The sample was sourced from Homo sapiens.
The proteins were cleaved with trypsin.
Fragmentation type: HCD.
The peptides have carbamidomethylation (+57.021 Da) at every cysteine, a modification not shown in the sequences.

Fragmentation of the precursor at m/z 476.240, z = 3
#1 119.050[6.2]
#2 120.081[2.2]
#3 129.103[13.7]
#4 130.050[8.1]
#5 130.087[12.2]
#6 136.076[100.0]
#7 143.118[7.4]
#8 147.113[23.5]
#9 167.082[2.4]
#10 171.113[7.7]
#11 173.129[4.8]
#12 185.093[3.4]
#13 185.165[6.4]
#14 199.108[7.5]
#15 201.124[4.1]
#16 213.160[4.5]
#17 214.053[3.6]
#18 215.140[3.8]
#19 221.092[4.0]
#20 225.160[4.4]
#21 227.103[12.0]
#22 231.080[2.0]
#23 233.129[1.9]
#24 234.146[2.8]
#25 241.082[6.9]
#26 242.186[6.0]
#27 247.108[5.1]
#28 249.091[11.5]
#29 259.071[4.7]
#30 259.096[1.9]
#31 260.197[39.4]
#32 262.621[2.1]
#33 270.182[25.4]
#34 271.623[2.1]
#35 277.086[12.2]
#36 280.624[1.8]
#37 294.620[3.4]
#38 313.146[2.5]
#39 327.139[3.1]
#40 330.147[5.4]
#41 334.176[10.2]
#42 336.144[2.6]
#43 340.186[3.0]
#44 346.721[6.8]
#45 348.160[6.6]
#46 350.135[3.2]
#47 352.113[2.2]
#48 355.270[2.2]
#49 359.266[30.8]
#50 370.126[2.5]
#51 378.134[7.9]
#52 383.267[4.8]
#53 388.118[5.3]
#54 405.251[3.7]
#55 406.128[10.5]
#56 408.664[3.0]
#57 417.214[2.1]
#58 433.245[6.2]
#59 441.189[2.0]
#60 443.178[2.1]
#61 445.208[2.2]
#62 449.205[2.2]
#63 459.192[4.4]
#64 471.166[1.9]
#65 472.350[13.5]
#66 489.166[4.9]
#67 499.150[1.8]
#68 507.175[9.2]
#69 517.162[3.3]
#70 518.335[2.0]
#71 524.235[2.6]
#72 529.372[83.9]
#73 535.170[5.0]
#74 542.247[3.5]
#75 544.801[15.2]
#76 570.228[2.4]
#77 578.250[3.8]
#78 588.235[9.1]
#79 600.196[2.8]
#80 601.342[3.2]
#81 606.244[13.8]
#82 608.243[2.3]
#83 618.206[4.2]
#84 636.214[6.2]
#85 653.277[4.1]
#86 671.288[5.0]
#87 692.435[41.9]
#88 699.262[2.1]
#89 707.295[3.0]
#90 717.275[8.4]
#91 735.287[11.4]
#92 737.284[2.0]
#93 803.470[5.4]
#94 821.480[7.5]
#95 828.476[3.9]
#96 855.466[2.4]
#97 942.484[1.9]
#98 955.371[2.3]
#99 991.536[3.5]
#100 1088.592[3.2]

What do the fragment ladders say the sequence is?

The 3+ precursor at m/z 476.240 corresponds to a neutral mass of 1425.698 Da.

Take water plus a proton (19.018) as the start and read the y series from the C-terminus:
y1 147.113: +128.095 = K
y2 260.197: +113.084 = L/I
y3 359.266: +99.069 = V
y4 472.350: +113.084 = L/I
y5 529.372: +57.022 = G
y6 692.435: +163.063 = Y
y7 821.480: +129.045 = E
From the last y ion to the whole peptide (MH+): 605.23 = a stretch that the mass alone does not identify

With a proton (1.007) as the starting point, the b ladder from the N-terminus reads:
b2 201.124: +200.117 = possibly L/I + S, or T + V (order not shown)
b3 348.160: +147.036 = M(+15.99)
b5 606.244: +258.084 = tentatively E + E
b6 735.287: +129.043 = E
b8 955.371: +220.084 = possibly G + Y (order not shown)

Partial sequence: [gap 200.117]M[Oxidation][gap 258.084]EYGLVLK. Leu and Ile weigh the same, so both are written L.

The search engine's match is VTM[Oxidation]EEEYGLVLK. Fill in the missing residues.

VT accounts for the 200.117 gap (calc. 200.116).
EE accounts for the 258.084 gap (calc. 258.085).
Its calculated mass is 1425.706 Da, and the precursor gives 1425.698.

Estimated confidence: strong
What each peak is: 136.076 imm. Y, 529.372 y_5, 692.435 y_6, 260.197 y_2, 359.266 y_3, 270.182 int GLV, 147.113 y_1, 606.244 b_5, 129.103 y_1-H2O, 472.350 y_4, 277.086 int M[Oxidation]E, 130.087 y_1-NH3, 249.091 int TM[Oxidation], 735.287 b_6, 406.128 int M[Oxidation]EE, 334.176 int YGL, 507.175 int TM[Oxidation]EE, 588.235 b_5-H2O, 717.275 b_6-H2O, 378.134 int TM[Oxidation]E, 171.113 int GL, 821.480 y_7, 143.118 int GL-CO, 346.721 y_6(2+), 348.160 b_3, 185.165 int LV-CO, 433.245 int YGLV, 242.186 y_2-H2O, 803.470 y_7-H2O, 330.147 b_3-H2O, 388.118 int M[Oxidation]EE-H2O, 535.170 int M[Oxidation]EEE, 671.288 b_6-CH4SO, 383.267 int GLVL, 173.129 a_2, 213.160 int LV, 459.192 b_4-H2O, 201.124 b_2, 221.092 int YG, 578.250 a_5, 542.247 b_5-CH4SO, 350.135 int EYG, 707.295 a_6, 955.371 b_8, 231.080 int TM[Oxidation]-H2O